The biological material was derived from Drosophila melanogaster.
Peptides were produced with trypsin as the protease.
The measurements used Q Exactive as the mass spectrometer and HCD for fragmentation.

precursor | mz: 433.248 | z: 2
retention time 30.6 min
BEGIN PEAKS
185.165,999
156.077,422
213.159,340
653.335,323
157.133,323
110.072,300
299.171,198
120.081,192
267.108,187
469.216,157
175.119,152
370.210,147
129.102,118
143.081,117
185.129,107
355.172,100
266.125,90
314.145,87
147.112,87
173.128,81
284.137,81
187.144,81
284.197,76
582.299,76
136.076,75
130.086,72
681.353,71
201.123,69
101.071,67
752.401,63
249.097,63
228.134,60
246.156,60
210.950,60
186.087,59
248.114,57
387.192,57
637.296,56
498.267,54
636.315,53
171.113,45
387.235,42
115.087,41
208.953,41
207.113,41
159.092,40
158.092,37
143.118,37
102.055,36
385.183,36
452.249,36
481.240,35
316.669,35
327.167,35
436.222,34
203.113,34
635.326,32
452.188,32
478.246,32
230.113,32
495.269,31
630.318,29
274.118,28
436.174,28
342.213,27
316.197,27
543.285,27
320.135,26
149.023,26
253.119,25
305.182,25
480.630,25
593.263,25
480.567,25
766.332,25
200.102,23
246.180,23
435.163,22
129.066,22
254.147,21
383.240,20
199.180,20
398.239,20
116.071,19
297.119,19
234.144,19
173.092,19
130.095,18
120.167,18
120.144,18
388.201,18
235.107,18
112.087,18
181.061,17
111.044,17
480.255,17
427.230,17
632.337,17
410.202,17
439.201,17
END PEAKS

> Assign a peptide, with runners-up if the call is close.
1. IVALNAQH - confident

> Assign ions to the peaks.
a2: 185.165
y1: 156.077
b2: 213.159
y6: 653.335
internal AL-CO: 157.133
Imm-H: 110.072
internal ALN: 299.171
y2-NH3: 267.108
y4: 469.216
internal ALNA: 370.210
internal AL: 185.129
y3: 355.172
y2-H2O: 266.125
internal NAQ: 314.145
y2: 284.137
b3: 284.197
y5: 582.299
Imm-Q: 101.071
y7: 752.401
internal LN: 228.134
internal NA: 186.087
y6-NH3: 636.315
internal VA: 171.113
internal NA-CO: 158.092
internal VA-CO: 143.118
y4-NH3: 452.188
internal AQ: 200.102
internal VALN: 398.239
internal LNAQ: 427.230

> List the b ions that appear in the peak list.
b2 and b3.

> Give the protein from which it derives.
rRNA 2'-O-methyltransferase fibrillarin (Fib, Q9W1V3), residues 270 to 277.